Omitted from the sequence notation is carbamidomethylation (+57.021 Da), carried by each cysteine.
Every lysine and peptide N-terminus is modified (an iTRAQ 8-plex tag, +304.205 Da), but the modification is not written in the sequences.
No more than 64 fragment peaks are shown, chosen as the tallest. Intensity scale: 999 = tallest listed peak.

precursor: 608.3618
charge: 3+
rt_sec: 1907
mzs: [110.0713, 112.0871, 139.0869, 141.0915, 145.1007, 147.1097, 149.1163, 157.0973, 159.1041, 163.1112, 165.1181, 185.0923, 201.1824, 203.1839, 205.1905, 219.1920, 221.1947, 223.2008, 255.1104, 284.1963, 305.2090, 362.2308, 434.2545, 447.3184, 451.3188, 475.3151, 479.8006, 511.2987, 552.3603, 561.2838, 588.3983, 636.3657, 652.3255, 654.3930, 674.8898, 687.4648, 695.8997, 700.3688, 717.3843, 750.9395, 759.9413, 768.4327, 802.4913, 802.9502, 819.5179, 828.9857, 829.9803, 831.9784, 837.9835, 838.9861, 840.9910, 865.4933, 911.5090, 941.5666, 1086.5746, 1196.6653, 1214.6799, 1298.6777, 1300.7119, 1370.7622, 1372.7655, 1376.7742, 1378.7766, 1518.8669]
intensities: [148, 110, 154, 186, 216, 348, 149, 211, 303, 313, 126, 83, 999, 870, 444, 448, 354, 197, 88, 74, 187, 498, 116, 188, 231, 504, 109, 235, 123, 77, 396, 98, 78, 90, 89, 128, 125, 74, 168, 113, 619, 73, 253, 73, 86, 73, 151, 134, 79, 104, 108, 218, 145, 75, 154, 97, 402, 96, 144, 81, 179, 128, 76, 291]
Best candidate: GLLVDRPSETK [near certain]
Error: -7.6 ppm
Share of listed intensity explained: 28%
Cleavages seen: 9 of 10
Precursor neutral mass: 1822.064 Da
Residues the ladder does not order: S8-E9
Fragment assignments: immonium R-NH3 (112.0871) | cleaved tag (305.2090) | b1 (362.2308) | a2 (447.3184) | y1 (451.3188) | b2 (475.3151) | b6(2+) (479.8006) | y6(2+) (511.2987) | y2 (552.3603) | b3 (588.3983) | b9(2+) (636.3657) | y9(2+) (674.8898) | b4 (687.4648) | y4 (768.4327) | b5 (802.4913) | y5 (865.4933) | b6-NH3 (941.5666) | b10 (1372.7655)

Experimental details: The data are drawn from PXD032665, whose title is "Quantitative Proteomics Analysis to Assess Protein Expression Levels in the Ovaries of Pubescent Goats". Source organism: Capra hircus. The proteins underwent trypsin digestion. The instrument used was Q Exactive HF.